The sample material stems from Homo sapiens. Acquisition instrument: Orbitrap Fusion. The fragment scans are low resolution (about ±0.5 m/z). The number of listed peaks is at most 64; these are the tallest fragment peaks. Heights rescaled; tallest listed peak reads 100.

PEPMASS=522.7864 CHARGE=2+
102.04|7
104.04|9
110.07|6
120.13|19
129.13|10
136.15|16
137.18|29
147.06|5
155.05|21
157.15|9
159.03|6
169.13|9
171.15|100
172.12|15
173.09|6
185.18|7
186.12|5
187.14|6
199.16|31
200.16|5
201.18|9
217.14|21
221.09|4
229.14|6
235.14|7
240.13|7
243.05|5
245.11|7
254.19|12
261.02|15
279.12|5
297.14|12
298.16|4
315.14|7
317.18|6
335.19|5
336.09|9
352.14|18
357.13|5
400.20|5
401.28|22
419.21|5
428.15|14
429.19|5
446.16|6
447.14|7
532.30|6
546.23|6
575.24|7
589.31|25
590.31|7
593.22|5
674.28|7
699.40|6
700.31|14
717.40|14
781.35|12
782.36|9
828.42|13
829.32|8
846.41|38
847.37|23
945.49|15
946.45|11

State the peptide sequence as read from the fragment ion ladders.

From precursor m/z 522.7864 and charge 2+, the neutral mass comes to 1043.558 Da.

From the C-terminus, the y series, with water plus one proton (19.018) as its origin:
y? 155.05: +136.03 = an open gap
y? 254.19: +99.14 = V
y? 401.28: +147.09 = F
y? 532.30: +131.02 = M
y? 589.31: +57.01 = G
y? 717.40: +128.09 = K/Q
y? 846.41: +129.01 = E
y? 945.49: +99.08 = V
Last y ion to whole peptide (MH+): 99.08 = V

Result: VVE(K/Q)GMFV[136.03], incomplete where a mass is shown.

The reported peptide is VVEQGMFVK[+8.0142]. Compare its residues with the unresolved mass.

The gap of 136.03 is K[+8.0142], calculated 136.109.
Calculated mass 1043.557 Da; observed 1043.558 Da.

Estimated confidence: 0.99
Fragment annotation: y(1) 155.05; y(2) 254.19; y(3) 401.28; y(4) 532.30; y(5) 589.31; y(6) 717.40; y(7) 846.41; y(8) 945.49; b(2) 199.16; y(1)-H2O 137.18; y(6)-H2O 699.40; y(6)-NH3 700.31; y(7)-H2O 828.42; a(2) 171.15; Imm-M 104.04; Imm-F 120.13; y(5) 13C 590.31; y(7)-H2O 13C 829.32; y(7) 13C 847.37; y(8) 13C 946.45